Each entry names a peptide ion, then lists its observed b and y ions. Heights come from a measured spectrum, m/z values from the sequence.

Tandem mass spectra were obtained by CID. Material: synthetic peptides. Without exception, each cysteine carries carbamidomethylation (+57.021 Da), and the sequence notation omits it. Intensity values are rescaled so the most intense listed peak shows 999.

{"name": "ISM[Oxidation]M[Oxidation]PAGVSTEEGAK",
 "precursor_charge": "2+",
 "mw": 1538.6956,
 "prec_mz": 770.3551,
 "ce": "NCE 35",
 "moz": [275.171, 348.159, 404.214, 495.194, 533.257, 592.247, 596.779, 634.304, 663.284, 670.297, 713.813, 720.305, 721.336, 819.374, 820.405, 877.426, 906.406, 948.463, 1007.454, 1045.516, 1136.496, 1192.551, 1265.539, 1393.597],
 "h": [20, 40, 30, 200, 40, 10, 70, 50, 90, 360, 230, 50, 490, 170, 110, 280, 20, 70, 10, 999, 30, 180, 30, 40],
 "label": ["y3", "b3", "y4", "b4", "y5", "b5", "y12++", "y6", "b6", "y13++", "y14++", "b7", "y7", "b8", "y8", "y9", "b9", "y10", "b10", "y11", "b11", "y12", "b12", "b14"]}

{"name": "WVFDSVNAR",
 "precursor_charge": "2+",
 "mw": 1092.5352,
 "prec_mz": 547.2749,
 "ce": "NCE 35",
 "moz": [175.119, 246.156, 286.155, 360.199, 404.701, 433.223, 459.267, 635.282, 661.326, 734.351, 808.395, 907.463],
 "h": [20, 20, 300, 140, 20, 60, 80, 20, 150, 20, 999, 20],
 "label": ["y1", "y2", "b2", "y3", "y7++", "b3", "y4", "b5", "y6", "b6", "y7", "y8"]}

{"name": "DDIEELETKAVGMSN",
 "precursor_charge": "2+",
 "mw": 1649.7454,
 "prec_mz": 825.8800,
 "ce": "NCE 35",
 "moz": [351.133, 408.155, 473.188, 507.223, 572.772, 578.260, 602.230, 622.306, 650.817, 654.311, 706.355, 710.853, 715.314, 716.337, 759.853, 768.367, 807.403, 844.357, 936.445, 945.405, 1049.530, 1073.500, 1144.537, 1178.572, 1243.605, 1300.627, 1307.615, 1431.667, 1518.699],
 "h": [30, 300, 20, 120, 10, 90, 50, 20, 140, 20, 120, 50, 100, 320, 390, 100, 230, 80, 130, 110, 70, 80, 220, 30, 999, 130, 20, 390, 20],
 "label": ["y3", "y4", "b4", "y5", "b10++", "y6", "b5", "b11++", "b12++", "y12++", "y7", "y13++", "b6", "b13++", "b14++", "y14++", "y8", "b7", "y9", "b8", "y10", "b9", "b10", "y11", "b11", "b12", "y12", "b13", "b14"]}

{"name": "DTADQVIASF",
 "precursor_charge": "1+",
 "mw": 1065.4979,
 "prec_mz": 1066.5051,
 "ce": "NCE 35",
 "moz": [324.155, 403.146, 531.205, 536.308, 630.273, 664.366, 743.357, 779.393, 814.394, 850.430, 901.426],
 "h": [10, 20, 30, 20, 330, 40, 509, 60, 749, 10, 999],
 "label": ["y3", "b4", "b5", "y5", "b6", "y6", "b7", "y7", "b8", "y8", "b9"]}

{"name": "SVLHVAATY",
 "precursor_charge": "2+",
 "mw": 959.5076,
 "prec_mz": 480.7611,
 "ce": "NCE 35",
 "moz": [182.081, 187.108, 283.129, 300.192, 354.166, 390.224, 425.203, 437.251, 524.271, 536.319, 607.356, 661.330, 678.393, 774.414, 779.441],
 "h": [500, 60, 400, 20, 110, 140, 20, 40, 20, 50, 240, 30, 509, 210, 999],
 "label": ["y1", "b2", "y2", "b3", "y3", "b8++", "y4", "b4", "y5", "b5", "b6", "y6", "b7", "y7", "b8"]}

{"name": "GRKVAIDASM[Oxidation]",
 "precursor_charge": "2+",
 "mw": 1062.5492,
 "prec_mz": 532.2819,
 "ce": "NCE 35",
 "moz": [166.053, 214.130, 253.085, 313.211, 324.122, 342.225, 370.724, 406.243, 439.149, 441.293, 449.759, 503.771, 512.330, 552.233, 623.271, 625.414, 722.339, 740.441, 811.478, 850.434, 898.510],
 "h": [350, 60, 509, 20, 360, 90, 160, 140, 310, 549, 330, 20, 210, 80, 120, 969, 50, 999, 569, 40, 430],
 "label": ["y1", "b2", "y2", "b6++", "y3", "b3", "b7++", "b8++", "y4", "b4", "b9++", "y9++", "b5", "y5", "y6", "b6", "y7", "b7", "b8", "y8", "b9"]}